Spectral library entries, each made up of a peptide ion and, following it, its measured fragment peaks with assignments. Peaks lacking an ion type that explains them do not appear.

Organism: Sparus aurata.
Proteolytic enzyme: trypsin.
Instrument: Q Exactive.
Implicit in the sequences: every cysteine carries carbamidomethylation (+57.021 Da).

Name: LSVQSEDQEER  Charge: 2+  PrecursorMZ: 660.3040
101.071	61	Imm-Q
102.055	28	Imm-E
173.127	28	a2
175.118	32	y1
183.112	24	b2-H2O
201.122	39	b2
282.179	25	b3-H2O
304.159	18	y2
501.706	24	y8-H2O(2+)
561.258	33	y4
676.284	23	y5
805.321	23	y6
892.355	100	y7
1002.405	15	y8-H2O
1003.388	28	y8-NH3
1020.411	38	y8
1119.476	17	y9
Chance of being right: 90%

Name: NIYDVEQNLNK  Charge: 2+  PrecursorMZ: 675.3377
101.071	11	Imm-Q
102.055	15	Imm-E
129.102	40	y1-H2O
130.086	24	y1-NH3
136.075	26	Imm-Y
147.112	42	y1
200.138	100	a2
228.133	26	b2
344.143	11	internal-DVE
745.381	10	y6
826.437	21	y7-H2O
844.451	9	y7
959.473	13	y8
1122.535	30	y9
Chance of being right: 99%

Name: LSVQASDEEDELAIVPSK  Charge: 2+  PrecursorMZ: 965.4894
147.112	16	y1
157.097	5	internal-PS-CO
173.128	4	a2
183.112	4	b2-H2O
185.091	5	internal-PS
197.127	6	internal-VP
200.102	5	internal-QA
201.122	14	b2
216.133	4	y2-H2O
228.133	17	internal-VQ
234.144	15	y2
241.081	4	internal-EE-H2O
245.076	5	internal-DE
259.091	4	internal-EE
282.180	17	b3-H2O
313.185	13	y3-H2O
315.165	8	internal-SVQ
331.196	100	y3
386.202	8	internal-SVQA
428.249	7	b4
429.197	4	internal-DELA
430.264	43	y4
499.284	4	b5
543.347	7	y5
614.384	5	y6
806.884	8	y15-H2O(2+)
1100.578	4	y10
1344.647	7	y12
1345.651	8	y12 isotope
1431.677	20	y13
1502.713	21	y14
Chance of being right: 99%